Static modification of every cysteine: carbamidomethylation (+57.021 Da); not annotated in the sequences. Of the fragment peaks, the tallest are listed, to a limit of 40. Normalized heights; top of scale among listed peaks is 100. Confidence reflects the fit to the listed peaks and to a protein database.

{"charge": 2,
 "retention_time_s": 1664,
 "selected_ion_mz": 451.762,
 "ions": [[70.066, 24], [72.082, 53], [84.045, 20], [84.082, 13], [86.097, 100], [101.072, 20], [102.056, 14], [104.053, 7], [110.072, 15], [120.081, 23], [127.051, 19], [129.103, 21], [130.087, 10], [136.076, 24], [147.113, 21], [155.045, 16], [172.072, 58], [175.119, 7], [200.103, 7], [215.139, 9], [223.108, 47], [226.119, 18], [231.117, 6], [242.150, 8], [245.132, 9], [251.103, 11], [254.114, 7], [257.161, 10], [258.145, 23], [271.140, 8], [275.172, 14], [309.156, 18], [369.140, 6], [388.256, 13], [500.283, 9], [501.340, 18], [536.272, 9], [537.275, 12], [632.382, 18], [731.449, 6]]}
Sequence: GNVMLLQK, probability 99%
Modifications: none; Elemental formula: C39H71N11O11S; Calculated mass: 901.5055 Da; Share of listed intensity explained: 64%; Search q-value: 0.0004; Observed mass: 901.509 Da; Order not fixed by the main ion series: G1-N2
Peaks accounted for: y1 147.113; y2 275.172; y3 388.256; y4 501.340; y5 632.382; y6 731.449; b2 172.072; b3 271.140; y1-18 129.103; y1-17 130.087; y2-18 257.161; y2-17 258.145; b2-17 155.045; b3-17 254.114; VM internal 231.117; LQ internal 242.150; ML internal 245.132; immonium V 72.082; immonium Q-17 84.045; immonium K-17 84.082; immonium L/I 86.097; immonium Q 101.072; immonium M 104.053

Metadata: Proteolysis was carried out with trypsin. Method used for fragmentation: HCD.